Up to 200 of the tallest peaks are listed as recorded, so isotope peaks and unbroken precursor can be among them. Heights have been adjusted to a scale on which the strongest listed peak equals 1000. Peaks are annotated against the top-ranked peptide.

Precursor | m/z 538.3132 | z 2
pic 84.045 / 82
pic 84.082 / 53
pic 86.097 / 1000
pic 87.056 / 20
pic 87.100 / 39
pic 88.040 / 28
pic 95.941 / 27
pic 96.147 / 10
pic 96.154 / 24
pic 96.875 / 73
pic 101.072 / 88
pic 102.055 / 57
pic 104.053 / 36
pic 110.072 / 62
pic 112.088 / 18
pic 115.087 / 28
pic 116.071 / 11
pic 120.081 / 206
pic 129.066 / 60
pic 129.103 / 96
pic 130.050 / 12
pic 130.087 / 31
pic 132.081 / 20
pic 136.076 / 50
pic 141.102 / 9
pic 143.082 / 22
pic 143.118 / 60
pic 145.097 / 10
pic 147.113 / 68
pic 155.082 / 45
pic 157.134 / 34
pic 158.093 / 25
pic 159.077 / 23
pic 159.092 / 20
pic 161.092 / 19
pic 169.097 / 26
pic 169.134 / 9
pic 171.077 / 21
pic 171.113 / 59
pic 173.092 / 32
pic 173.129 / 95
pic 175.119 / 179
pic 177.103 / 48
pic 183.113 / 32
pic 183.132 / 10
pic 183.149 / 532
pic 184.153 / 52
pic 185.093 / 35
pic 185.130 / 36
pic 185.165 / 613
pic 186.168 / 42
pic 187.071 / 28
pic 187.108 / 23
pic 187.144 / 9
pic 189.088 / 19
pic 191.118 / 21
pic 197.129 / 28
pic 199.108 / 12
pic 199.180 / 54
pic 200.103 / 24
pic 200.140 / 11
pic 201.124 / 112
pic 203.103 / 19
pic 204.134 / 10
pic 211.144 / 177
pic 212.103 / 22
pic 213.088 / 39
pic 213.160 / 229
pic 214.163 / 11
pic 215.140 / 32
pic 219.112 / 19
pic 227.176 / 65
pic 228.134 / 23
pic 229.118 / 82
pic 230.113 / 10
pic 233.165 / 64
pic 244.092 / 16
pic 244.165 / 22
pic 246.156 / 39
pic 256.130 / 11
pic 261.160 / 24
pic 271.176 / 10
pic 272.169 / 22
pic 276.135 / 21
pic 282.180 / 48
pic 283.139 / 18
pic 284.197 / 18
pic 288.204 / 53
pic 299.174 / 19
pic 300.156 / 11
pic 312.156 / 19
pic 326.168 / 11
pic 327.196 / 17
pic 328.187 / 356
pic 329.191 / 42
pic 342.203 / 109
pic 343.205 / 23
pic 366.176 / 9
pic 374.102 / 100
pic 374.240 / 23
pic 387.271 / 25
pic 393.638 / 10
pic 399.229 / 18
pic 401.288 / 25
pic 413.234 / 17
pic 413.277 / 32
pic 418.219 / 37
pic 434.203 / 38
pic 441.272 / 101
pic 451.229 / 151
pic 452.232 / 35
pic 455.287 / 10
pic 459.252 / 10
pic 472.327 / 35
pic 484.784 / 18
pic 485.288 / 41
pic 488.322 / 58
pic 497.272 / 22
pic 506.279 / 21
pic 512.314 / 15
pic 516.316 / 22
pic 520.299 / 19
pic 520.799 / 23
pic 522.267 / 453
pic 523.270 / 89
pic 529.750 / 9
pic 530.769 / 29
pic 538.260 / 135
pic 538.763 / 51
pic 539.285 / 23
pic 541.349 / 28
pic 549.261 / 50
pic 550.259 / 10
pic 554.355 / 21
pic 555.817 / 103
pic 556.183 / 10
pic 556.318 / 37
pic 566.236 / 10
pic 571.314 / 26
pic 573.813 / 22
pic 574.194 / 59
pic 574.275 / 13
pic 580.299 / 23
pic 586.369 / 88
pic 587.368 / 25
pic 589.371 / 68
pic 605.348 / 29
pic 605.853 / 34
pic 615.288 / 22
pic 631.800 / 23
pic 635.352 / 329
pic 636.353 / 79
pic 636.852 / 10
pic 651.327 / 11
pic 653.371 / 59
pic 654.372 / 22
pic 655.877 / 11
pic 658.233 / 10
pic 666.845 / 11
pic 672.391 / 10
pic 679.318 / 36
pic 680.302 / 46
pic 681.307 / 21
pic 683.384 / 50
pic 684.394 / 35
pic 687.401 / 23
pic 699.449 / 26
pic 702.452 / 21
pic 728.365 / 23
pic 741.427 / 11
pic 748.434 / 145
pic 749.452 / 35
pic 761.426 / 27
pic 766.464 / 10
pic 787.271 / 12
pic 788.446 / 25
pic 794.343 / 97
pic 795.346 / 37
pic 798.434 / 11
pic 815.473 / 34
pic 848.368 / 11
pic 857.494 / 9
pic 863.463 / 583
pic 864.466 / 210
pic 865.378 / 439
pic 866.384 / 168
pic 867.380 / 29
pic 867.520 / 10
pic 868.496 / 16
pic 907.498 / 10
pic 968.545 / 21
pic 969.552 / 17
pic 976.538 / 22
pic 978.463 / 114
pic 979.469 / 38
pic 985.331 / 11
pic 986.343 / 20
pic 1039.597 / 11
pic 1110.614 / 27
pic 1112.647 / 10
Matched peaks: 175.12 -> y1 +R; 451.23 -> y3 +P[+15.9949]Y; 522.27 -> y4 +A; 635.35 -> y5 +L; 748.43 -> y6 +L; 863.46 -> y7 +D; 976.54 -> y8 +I; 213.16 -> b2 +VI; 328.19 -> b3 +D; 441.27 -> b4 +L; 554.36 -> b5 +L; 158.09 -> y1-NH3; 434.20 -> y3-NH3; 185.17 -> a2; 413.28 -> a4; 157.13 -> internal-LA-CO; 185.09 -> internal-AP[+15.9949]; 185.13 -> internal-LA; 199.18 -> internal-LL-CO; 201.12 -> internal-ID-CO; 227.18 -> internal-LL; 229.12 -> internal-ID; 342.20 -> internal-IDL; 455.29 -> internal-IDLL; 86.10 -> L/I immonium; 88.04 -> D immonium; 112.09 -> R-NH3 immonium; 136.08 -> Y immonium; 87.10 -> L/I immonium iso1; 186.17 -> a2 iso1; 214.16 -> b2 iso1; 329.19 -> b3 iso1; 343.21 -> internal-IDL iso1; 452.23 -> y3 iso1; 523.27 -> y4 iso1; 636.35 -> y5 iso1; 864.47 -> y7 iso1
Hits:
  VIDLLAP[+15.9949]YR | 0.75

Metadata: The sample: organism: Synechococcus; treatment: cyanophage infection. Proteins were proteolysed with trypsin. Recorded with HCD fragmentation (instrument: Q Exactive).